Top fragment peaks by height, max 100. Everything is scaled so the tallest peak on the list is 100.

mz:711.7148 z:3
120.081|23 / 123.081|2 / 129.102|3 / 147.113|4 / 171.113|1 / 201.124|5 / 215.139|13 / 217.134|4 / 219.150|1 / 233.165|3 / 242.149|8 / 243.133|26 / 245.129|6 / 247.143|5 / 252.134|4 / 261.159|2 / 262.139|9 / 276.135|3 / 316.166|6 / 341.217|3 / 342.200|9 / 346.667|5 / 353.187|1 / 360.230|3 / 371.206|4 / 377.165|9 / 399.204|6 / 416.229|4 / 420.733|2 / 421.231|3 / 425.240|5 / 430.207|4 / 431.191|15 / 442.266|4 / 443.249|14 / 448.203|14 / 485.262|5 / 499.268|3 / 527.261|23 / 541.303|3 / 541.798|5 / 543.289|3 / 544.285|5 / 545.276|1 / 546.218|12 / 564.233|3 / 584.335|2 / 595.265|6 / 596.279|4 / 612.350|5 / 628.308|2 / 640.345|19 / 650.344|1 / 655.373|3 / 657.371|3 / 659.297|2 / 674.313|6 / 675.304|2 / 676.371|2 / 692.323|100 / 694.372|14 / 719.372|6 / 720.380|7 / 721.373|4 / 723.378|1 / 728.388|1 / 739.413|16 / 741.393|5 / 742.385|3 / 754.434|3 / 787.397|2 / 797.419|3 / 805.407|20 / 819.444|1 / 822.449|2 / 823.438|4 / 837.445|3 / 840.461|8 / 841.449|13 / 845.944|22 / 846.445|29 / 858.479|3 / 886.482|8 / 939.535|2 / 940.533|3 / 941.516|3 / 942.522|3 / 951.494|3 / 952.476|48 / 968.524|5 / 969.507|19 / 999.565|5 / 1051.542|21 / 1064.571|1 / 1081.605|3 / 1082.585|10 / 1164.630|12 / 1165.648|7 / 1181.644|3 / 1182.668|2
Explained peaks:
ion	m/z
y6	692.323
y8	952.476
y15^2+ isotope	846.445
b2	243.133
internal PPGFQ	527.261
Imm-F	120.081
y15^2+	845.944
y9	1051.542
y7	805.407
b9	969.507
internal PPGFQL	640.345
internal PFAD	431.191
b7	694.372
y4	448.203
b4	443.249
b8	841.449
a2	215.139
internal PFADD	546.218
y10	1164.630
b10	1082.585
y2	262.139
b3	342.200
y3	377.165
internal QL	242.149
y12^2+	720.380
y5	595.265
internal PF	245.129
y6-18	674.313
internal PFA	316.166
internal PPGF	399.204
y6^2+	346.667
internal VF	247.143
b4-18	425.240
internal VT	201.124
internal PPG	252.134
internal PF-28	217.134
internal PGFQ	430.207
b8-18	823.438
y1	147.113
b11	1181.644
y1-18	129.102
b9-18	951.494
internal QLV	341.217
internal FL-28	233.165
internal LVF	360.230
internal FQ	276.135
internal PGFQL	543.289
y14^2+	797.419
y6-17	675.304
y7-18	787.397
b7-18	676.371
internal FL	261.159
b10-18	1064.571
internal VF-28	219.150
Putative IDs:
1) IQ(+0.98)VTPPGFQLVFLPFADDK	confident
PTMs: deamidation on Q2; Formula: C103H153N21O28; Matched intensity: 79%; Species: Homo sapiens; Measured neutral mass: 2132.123 Da; Order not fixed by the main ion series: I1-Q2, P6-G7

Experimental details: Species of origin: Homo sapiens. Sample conditions: run type: fraction series; strain: HEK293; material: cells; fraction: 08. The digest was prepared with trypsin. Tandem mass spectra were obtained by HCD.